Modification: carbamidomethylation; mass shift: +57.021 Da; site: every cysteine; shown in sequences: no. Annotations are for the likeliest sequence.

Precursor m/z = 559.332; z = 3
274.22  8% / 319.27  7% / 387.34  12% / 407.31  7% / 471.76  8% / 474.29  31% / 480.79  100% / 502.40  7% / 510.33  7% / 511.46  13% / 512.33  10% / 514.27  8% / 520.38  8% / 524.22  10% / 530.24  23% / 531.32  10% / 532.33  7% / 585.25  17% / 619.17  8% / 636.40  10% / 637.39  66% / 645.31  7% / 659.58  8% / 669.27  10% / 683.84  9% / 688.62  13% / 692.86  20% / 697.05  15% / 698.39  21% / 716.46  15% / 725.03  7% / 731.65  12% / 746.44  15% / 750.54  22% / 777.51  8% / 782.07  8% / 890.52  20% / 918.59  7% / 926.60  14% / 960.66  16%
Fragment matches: {"y2": 274.22, "y3": 387.34, "y4": 474.29, "y5": 637.39, "y5(2+)": 319.27, "y6": 750.54, "y8": 960.66, "y8(2+)": 480.79, "y13(2+)": 731.65, "y14(2+)": 782.07, "b7": 716.46, "b8(2+)": 407.31, "b9": 926.60, "b10(2+)": 520.38, "b12(2+)": 645.31, "b10-18(2+)": 511.46, "b12-18(2+)": 636.40, "a5": 502.40, "y9(2+) or b5": 530.24}
Possible identities: {"LTMALSVPLLYSLVR": "99%"}
Modified residues: none
Elemental formula: C78H134N18O20S
Monoisotopic mass: 1674.9742 Da
Explained intensity: 62%
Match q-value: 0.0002
Measured neutral mass: 1674.974 Da
Order not fixed by the main ion series: M3-V7, V14-R15

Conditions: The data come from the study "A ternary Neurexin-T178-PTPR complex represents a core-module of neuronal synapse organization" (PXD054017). Species listed for the study: Mus musculus and Rattus norvegicus. Sample conditions: material: brain membrane fraction; treatment: affinity purification with anti-NRX1-3; method: Orbitrap Elite, CID top10. Proteolytic enzyme: trypsin. Note that fragmentation was by CID. Expect fragment mass errors of up to 0.5 m/z.